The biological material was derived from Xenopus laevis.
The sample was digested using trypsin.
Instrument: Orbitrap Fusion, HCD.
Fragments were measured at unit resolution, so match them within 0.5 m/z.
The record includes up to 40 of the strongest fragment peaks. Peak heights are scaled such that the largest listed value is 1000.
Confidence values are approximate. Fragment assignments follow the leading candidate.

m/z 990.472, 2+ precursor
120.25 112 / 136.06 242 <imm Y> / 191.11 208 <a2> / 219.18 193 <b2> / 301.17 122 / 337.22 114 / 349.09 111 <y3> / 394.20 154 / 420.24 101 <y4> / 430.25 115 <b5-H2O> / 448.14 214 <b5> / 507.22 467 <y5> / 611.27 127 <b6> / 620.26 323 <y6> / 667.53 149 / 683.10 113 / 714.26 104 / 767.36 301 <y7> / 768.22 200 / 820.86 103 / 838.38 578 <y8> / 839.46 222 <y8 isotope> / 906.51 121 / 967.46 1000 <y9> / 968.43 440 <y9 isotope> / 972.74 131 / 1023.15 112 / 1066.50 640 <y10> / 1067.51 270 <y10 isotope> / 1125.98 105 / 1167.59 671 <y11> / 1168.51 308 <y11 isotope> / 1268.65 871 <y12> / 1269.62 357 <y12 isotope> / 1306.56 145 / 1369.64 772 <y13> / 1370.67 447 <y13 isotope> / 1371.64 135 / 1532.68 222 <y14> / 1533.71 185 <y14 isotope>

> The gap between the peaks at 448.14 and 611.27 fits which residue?
The gap comes to 163.13. The residue that fits is tyrosine (Y), residue mass 163.06.

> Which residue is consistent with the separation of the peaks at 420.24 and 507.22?
They sit 86.98 apart, and that matches serine (S) (residue mass 87.03).

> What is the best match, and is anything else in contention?
FAGGDYTTTVEAFISASSR - confident

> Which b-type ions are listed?
b2, b5 and b6.

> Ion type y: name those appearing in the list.
y3, y4, y5, y6, y7, y8, y9, y10, y11, y12, y13 and y14.

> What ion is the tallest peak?
mz=967.46; ion=y9; description=the last 9 residues (EAFISASSR), charge 1+